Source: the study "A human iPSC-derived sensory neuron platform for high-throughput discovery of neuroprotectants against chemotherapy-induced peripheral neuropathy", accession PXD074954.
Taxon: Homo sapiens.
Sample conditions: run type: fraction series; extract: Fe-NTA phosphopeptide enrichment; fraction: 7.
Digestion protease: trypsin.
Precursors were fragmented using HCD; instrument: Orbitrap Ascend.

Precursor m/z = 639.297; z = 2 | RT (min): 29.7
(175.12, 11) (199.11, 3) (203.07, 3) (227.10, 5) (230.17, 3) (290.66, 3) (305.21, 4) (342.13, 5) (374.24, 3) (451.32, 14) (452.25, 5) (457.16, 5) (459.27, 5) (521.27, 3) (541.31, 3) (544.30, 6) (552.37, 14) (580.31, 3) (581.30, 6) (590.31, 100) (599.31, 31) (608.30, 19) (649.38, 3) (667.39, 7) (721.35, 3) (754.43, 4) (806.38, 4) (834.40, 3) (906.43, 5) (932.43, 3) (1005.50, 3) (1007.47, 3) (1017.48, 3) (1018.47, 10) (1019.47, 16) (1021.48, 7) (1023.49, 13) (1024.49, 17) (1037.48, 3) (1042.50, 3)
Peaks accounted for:
175.12,y(1)
305.21,tag ion
459.27,y(4)
590.31,p-H3PO4 2+
721.35,b(4)-H3PO4
806.38,y(7)
906.43,b(6)-H3PO4
1005.50,b(7)-H3PO4
Interpretation: [TMTpro]-S[Phospho]MSENAVR
Estimated probability: 98%
Modifications: a TMTpro tag on the N-terminus and phosphorylation on S1
Monoisotopic mass: 1276.5807 Da
Bonds covered: 3 of 7
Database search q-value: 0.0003
Protein match: Mitochondrial fission factor (MFF, Q9GZY8)
Location: 155-162
Taxon: Homo sapiens
Residues whose order the peaks leave open: M2-E4, N5-V7